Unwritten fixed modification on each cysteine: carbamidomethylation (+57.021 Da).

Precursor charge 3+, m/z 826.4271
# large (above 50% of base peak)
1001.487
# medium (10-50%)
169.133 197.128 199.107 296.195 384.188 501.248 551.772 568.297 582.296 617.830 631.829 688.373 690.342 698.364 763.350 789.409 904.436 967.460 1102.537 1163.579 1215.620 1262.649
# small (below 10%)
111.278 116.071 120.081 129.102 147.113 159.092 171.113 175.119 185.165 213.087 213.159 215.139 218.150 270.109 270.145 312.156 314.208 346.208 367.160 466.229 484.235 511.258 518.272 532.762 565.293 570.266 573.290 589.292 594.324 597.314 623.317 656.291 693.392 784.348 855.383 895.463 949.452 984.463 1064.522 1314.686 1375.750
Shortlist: {"TPANWKPGDPVVITPDVTNEQAK": "confident, 99%"}
Mods: none
Mass error: -0.1 ppm
Bond coverage: 18 of 22
Termini: one end was not made by the enzyme
Annotated peaks:
129.102 → y1-H2O
147.113 → y1
159.092 → Imm-W
169.133 → internal-PV-CO
171.113 → a2
185.165 → internal-VI-CO
197.128 → internal-PV
199.107 → b2
213.087 → internal-DP
213.159 → internal-VI
215.139 → internal-IT
218.150 → y2
270.109 → internal-PGD
270.145 → b3
296.195 → internal-PVV
312.156 → internal-DPV
314.208 → internal-VIT
346.208 → y3
367.160 → b4-NH3
384.188 → b4
466.229 → internal-PGDPV
484.235 → b9(2+)
501.248 → y9(2+)
532.762 → b10(2+)
551.772 → y10(2+)
565.293 → internal-PGDPVV
570.266 → b5
573.290 → b11-H2O(2+)
582.296 → b11(2+)
589.292 → y5
597.314 → internal-PANWK
623.317 → b12-NH3(2+)
631.829 → b12(2+)
656.291 → internal-PDVTNE
688.373 → b13(2+)
690.342 → y6
698.364 → b6
789.409 → y7
904.436 → y8
949.452 → b9-H2O
967.460 → b9
984.463 → y9-NH3
1001.487 → y9
1064.522 → b10
1102.537 → y10
1163.579 → b11
1215.620 → y11
1262.649 → b12
1314.686 → y12

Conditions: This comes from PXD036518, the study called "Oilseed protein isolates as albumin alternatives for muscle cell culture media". Sample details: organism: Glycine max; material: soybean protein isolate; extract: alkaline extraction, acid precipitation, soluble at pH 7.2, ultrafiltration 3 kDa. The protease used was trypsin. Acquisition details: instrument Orbitrap Exploris 480, fragmentation HCD.